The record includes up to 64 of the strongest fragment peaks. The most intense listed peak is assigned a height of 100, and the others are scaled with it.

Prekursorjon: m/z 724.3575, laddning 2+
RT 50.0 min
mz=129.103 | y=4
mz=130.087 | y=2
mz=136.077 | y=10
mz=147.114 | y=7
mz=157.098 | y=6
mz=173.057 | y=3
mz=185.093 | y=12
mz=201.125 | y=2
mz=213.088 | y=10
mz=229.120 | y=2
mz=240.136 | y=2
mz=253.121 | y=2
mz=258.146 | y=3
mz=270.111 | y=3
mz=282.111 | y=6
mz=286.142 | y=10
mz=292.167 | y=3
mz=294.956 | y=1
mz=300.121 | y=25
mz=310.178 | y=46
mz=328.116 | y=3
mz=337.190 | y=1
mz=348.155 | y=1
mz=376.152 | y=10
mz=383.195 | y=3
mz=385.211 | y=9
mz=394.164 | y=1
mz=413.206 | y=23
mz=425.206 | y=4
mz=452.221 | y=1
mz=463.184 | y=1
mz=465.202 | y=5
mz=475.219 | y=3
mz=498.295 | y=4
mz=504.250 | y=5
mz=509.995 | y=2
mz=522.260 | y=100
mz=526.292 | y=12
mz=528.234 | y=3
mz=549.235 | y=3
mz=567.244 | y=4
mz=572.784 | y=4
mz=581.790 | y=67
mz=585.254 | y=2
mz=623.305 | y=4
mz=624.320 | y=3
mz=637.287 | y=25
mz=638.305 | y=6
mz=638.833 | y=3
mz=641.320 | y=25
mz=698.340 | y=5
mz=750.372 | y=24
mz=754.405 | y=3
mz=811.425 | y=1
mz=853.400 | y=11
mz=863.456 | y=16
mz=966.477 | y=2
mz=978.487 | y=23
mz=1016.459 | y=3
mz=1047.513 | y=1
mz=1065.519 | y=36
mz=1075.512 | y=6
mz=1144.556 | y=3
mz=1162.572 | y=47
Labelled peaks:
- 129.103: y1-18
- 130.087: y1-17
- 136.077: imm Y
- 147.114: y1
- 157.098: int(PS-28)
- 173.057: b2
- 185.093: int(PS)
- 201.125: int(DL-28)
- 213.088: int(DP)
- 229.120: int(DL)
- 258.146: a3
- 282.111: int(PSD-18)
- 286.142: b3
- 292.167: y2-18
- 300.121: int(PSD)
- 310.178: y2
- 328.116: int(DPD)
- 376.152: int(PDY)
- 383.195: b4
- 413.206: int(DLPS)
- 425.206: y3
- 452.221: b5-18
- 504.250: y4-18
- 522.260: y4
- 526.292: int(PSDLI)
- 567.244: b6-18
- 572.784: y10-18^2
- 581.790: y10^2
- 585.254: b6
- 637.287: y5
- 641.320: int(PSDLID)
- 698.340: b7
- 750.372: y6
- 811.425: b8
- 863.456: y7
- 978.487: y8
- 1047.513: y9-18
- 1065.519: y9
- 1144.556: y10-18
- 1162.572: y10
First choice: GDLPSDLIDPDYK
How sure: 0.99
Monoisotopic mass: 1446.6878 Da; Precursor mass error: +8.7 ppm; Intensity explained: 88%; Protein's organism: Homo sapiens; Order not shown by the fragments: G1-D2

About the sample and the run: Source organism: Homo sapiens. Fragmentation: HCD.